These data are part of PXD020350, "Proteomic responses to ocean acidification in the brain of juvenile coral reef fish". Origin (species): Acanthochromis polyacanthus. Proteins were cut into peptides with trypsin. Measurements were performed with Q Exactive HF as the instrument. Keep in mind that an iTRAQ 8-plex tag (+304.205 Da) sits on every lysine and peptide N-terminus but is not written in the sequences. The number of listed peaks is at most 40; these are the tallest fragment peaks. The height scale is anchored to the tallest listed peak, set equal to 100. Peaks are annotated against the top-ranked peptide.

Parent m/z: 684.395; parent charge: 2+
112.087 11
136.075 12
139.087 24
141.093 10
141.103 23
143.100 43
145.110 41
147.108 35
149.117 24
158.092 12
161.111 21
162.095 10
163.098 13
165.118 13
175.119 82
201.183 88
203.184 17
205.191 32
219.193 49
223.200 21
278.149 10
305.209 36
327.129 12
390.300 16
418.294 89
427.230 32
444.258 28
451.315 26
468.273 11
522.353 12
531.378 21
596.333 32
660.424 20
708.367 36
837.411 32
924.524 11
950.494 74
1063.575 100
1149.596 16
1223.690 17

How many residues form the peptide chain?
Residues: 9.

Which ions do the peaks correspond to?
112.087 is imm(R-NH3); 136.075 is imm(Y); 158.092 is y1-NH3; 175.119 is y1; 390.300 is a1; 418.294 is b1; 427.230 is y4-NH3; 444.258 is y4; 531.378 is b2; 660.424 is b3; 708.367 is y6; 837.411 is y7; 924.524 is b5; 950.494 is y8

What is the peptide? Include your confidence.
LLEYTPTAR (99%)

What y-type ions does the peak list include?
y1, y4, y6, y7 and y8.

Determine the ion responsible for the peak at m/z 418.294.
m/z 418.294: b1, the first residue (L), charge 1+.

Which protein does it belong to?
Glycogen synthase kinase-3 beta (A0A3Q1G141), residues 289 to 297.

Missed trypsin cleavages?
No missed cleavages.